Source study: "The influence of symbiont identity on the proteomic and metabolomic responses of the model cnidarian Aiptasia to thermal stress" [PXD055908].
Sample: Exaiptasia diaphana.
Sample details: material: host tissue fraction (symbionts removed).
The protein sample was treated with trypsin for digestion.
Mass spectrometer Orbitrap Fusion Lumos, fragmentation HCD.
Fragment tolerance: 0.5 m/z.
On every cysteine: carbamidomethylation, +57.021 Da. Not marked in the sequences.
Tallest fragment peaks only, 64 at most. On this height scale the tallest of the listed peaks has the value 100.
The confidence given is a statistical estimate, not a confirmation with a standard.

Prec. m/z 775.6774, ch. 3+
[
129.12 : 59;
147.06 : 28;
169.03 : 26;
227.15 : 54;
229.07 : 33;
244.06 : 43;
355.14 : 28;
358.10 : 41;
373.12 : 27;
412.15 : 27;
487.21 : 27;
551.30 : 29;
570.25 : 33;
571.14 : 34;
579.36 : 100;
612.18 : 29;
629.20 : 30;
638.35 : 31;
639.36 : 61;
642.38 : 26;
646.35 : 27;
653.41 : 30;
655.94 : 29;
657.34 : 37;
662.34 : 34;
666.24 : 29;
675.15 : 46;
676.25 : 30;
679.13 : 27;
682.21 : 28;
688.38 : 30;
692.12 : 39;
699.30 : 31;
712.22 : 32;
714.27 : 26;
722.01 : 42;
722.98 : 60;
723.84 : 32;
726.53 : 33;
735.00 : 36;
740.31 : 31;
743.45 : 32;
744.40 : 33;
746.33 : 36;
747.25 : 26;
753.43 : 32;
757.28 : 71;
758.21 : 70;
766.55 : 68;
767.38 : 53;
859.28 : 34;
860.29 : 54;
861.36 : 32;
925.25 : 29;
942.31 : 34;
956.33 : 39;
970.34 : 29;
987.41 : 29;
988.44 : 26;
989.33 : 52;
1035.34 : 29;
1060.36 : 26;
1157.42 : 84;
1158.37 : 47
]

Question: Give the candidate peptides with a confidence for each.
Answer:
* QDEPAASNEPEPAENASTDQPK, high

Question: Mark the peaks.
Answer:
- 147.06: y1
- 244.06: y2
- 487.21: y4
- 675.15: y6
- 746.33: y7
- 860.29: y8
- 989.33: y9
- 1060.36: y10
- 1157.42: y11
- 579.36: y11++
- 692.12: y13++
- 757.28: y14++
- 373.12: b3
- 612.18: b6
- 699.30: b7
- 942.31: b9
- 355.14: y3-NH3
- 682.21: b7-NH3
- 925.25: b9-NH3
- 861.36: y8 M+1
- 1158.37: y11 M+1

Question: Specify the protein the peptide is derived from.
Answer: Arginine kinase (A0A913X8W0), residues 425 to 446.

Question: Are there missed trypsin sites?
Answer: The peptide contains none.

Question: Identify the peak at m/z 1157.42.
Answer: The peak at m/z 1157.42 is assigned to y11, which represents the last 11 residues (PAENASTDQPK), charge 1+.